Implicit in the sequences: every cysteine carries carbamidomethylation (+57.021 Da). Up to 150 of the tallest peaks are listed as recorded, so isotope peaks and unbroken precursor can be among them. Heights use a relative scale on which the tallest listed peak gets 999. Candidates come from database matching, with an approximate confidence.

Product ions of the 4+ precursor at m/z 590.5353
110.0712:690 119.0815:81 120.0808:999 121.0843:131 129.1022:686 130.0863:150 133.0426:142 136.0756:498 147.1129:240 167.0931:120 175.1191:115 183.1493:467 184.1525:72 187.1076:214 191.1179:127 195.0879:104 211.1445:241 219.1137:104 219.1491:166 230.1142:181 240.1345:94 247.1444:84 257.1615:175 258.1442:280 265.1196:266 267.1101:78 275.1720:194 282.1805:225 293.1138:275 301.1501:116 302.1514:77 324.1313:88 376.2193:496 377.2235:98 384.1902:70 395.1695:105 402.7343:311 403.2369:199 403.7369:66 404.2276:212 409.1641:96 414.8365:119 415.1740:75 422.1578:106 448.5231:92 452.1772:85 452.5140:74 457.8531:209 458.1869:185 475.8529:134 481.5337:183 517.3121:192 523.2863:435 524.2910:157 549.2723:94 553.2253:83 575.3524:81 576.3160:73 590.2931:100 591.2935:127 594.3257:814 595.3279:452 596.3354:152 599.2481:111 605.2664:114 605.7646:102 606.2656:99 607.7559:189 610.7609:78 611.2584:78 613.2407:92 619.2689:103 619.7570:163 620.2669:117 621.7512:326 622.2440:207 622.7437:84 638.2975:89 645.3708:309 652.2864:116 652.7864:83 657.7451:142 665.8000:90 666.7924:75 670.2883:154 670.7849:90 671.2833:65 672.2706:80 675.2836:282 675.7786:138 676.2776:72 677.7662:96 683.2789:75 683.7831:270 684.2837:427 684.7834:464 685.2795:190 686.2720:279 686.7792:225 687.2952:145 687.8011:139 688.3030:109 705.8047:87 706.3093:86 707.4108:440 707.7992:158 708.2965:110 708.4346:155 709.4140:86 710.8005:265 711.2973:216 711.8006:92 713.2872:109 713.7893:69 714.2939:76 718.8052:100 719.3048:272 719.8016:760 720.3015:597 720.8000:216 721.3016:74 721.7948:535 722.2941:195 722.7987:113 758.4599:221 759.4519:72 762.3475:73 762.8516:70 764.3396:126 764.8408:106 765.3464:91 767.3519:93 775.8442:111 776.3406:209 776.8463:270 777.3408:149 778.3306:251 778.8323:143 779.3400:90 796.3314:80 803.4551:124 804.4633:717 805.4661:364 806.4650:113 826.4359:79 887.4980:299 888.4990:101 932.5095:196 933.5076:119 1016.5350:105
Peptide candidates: not identified
Observed mass: 2358.112 Da

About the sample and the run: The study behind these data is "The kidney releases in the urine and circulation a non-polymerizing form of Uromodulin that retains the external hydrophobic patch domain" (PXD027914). The sample derives from Homo sapiens. Recorded for this sample: material: urine; method: Orbitrap Exploris 480, FAIMS 3 compensation voltages, 180 min gradient. The digesting enzyme was trypsin. Fragmentation: HCD.